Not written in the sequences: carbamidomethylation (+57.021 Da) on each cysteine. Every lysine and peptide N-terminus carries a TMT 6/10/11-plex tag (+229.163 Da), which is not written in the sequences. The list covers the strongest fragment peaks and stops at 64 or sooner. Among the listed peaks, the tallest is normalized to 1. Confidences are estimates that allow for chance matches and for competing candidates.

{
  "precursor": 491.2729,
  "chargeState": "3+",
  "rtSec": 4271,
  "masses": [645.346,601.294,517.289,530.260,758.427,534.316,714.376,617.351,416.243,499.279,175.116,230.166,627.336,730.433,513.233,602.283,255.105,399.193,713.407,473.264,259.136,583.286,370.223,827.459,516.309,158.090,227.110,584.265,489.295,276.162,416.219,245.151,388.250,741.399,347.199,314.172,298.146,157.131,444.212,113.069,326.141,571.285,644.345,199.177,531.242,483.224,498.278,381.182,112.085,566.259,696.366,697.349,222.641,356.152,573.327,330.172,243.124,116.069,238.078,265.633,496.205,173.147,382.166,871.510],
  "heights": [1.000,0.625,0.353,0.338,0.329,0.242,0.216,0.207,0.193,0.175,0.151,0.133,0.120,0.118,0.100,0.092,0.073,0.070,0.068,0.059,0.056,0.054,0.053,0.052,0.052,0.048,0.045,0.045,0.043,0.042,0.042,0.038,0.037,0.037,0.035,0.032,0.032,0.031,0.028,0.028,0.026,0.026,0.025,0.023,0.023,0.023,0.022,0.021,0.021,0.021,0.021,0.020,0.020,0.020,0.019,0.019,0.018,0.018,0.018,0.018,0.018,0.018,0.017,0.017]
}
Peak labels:
645.346: b3
601.294: y6
517.289: b2
530.260: y5
758.427: b4
714.376: y7
617.351: a3
416.243: b1
499.279: b2-H2O
175.116: y1
230.166: whole tag
627.336: b3-H2O
730.433: a4
513.233: y5-NH3
255.105: internal ANS[Dehydrated]
399.193: y4-NH3
259.136: y2-NH3
583.286: y6-H2O
827.459: y8
158.090: y1-NH3
584.265: y6-NH3
489.295: a2
276.162: y2
416.219: y4
388.250: a1
741.399: b4-NH3
347.199: y3
326.141: internal ANS[Dehydrated]A
112.085: imm(R-NH3)
696.366: y7-H2O
697.349: y7-NH3
356.152: internal NS[Dehydrated]AT
330.172: y3-NH3
265.633: y5^2
871.510: b5
Call: WTQLLANS[Dehydrated]ATR [good, 90%]
Elemental formula: C63[13C]4H107N18[15N]O18; Monoisotopic mass: 1470.8146 Da; Explained intensity: 81%; Cleavages seen: 10 of 10; Precursor neutral mass: 1470.797 Da

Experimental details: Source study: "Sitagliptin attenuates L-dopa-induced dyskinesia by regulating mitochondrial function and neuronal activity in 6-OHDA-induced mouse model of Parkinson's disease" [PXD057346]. The biological material was derived from Mus musculus. Conditions of this sample: run type: fraction series; material: striatum; mixed conditions: vehicle + L-dopa and sitagliptin + L-dopa; fraction: fraction 01. The peptides come from proteins digested with trypsin. Spectra were acquired by HCD fragmentation; the instrument was Orbitrap Exploris 240.